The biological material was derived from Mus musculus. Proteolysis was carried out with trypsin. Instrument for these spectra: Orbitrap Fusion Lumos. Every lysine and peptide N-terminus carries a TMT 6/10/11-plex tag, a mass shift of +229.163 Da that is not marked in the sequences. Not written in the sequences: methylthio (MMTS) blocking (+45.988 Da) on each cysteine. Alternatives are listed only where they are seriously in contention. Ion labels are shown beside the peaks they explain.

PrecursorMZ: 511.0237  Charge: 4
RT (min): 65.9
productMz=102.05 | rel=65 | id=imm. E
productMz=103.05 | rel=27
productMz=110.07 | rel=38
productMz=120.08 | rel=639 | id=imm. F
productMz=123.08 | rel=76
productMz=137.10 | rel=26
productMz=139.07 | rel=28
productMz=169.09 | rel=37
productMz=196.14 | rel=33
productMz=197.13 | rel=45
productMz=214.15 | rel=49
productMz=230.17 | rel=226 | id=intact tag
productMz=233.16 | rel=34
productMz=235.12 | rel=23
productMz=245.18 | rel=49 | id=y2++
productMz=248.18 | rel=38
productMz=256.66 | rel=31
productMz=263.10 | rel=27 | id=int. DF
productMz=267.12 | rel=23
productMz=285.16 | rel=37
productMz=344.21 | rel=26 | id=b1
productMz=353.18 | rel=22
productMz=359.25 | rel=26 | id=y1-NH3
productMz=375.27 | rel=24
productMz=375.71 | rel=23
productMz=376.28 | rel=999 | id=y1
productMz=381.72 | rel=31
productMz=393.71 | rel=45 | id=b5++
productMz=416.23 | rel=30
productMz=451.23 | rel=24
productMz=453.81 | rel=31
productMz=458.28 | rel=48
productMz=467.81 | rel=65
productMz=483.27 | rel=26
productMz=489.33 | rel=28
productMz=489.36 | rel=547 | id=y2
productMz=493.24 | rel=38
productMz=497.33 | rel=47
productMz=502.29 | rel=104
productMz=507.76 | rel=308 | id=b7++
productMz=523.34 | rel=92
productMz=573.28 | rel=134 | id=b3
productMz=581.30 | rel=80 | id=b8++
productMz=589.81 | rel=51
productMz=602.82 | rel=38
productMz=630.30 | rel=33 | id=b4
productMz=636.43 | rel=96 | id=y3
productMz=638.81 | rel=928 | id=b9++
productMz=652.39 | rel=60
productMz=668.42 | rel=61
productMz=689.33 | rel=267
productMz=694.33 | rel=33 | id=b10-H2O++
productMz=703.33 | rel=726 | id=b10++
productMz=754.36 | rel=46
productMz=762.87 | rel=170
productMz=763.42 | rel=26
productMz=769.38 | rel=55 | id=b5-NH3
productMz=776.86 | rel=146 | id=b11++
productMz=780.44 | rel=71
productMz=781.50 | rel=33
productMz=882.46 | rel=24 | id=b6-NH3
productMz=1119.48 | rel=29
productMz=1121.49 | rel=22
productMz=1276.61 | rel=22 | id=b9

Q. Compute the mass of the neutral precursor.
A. 2040.066 Da, which is the difference m/z − 1.00728 multiplied by 4.

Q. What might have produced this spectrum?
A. NNDGRIDFDEFLK
Est. probability: 99%
Lower-ranked matches: n/a